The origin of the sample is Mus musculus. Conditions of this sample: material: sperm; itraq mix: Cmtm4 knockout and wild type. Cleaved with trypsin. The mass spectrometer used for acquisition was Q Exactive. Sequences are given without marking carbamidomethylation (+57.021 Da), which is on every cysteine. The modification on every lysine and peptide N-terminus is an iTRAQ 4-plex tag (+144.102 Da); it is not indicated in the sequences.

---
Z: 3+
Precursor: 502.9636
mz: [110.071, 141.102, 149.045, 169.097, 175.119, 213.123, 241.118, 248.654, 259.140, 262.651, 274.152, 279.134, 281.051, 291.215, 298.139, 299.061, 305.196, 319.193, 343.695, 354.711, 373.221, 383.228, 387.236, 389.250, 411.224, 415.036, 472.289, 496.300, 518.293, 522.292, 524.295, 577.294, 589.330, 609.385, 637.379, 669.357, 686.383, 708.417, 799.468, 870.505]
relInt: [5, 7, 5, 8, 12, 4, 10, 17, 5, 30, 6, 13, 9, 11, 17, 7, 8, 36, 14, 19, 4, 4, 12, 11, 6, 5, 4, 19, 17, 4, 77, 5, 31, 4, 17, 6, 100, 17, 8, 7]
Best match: ELHLAIPAEITR (prob. 99%)
Modifications: only the fixed ones | Formula: C65[13C]3H115N18[15N]O19 | Calculated monoisotopic mass: 1505.8688 Da | Organism: Mus musculus | Precursor neutral mass: 1505.869 Da | Order not shown by the fragments: I10-T11
Explained peaks:
ion	m/z
imm(H)	110.071
int(PA-CO)	141.102
int(PA)	169.097
y1	175.119
y2-NH3	259.140
b3^2+	262.651
b1	274.152
int(PAE)	298.139
b4^2+	319.193
y6^2+	343.695
b5^2+	354.711
b2	387.236
y3	389.250
int(IPAE)	411.224
a3	496.300
y4	518.293
b3	524.295
y5	589.330
a4	609.385
b4	637.379
y6-NH3	669.357
y6	686.383
b5	708.417
y7	799.468
y8	870.505